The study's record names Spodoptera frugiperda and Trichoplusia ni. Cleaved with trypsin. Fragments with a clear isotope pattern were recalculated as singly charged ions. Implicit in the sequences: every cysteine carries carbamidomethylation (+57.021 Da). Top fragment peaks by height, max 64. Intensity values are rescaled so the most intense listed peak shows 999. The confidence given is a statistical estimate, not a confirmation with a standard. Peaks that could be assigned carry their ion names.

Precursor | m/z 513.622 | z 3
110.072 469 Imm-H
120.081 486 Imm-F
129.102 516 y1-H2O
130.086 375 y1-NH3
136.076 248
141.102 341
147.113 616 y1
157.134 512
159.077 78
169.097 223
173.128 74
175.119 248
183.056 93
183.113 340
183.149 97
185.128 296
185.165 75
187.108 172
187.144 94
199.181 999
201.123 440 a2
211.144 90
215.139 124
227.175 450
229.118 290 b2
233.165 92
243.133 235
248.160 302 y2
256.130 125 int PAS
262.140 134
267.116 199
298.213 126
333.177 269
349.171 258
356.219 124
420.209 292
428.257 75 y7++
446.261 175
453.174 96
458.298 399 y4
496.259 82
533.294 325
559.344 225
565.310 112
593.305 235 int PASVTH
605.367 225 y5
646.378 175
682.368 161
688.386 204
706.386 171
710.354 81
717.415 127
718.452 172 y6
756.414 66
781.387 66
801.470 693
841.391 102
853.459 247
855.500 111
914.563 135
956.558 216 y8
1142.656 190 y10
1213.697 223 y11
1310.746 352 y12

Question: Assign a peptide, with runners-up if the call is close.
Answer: LDPASVTHLFPLTK
Estimated probability: 0.99

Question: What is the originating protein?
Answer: Proteasome subunit alpha type (SFRICE_002208, A0A2H1W7W9, Spodoptera frugiperda), residues 61 to 74 (other genes whose proteins hold it: 1).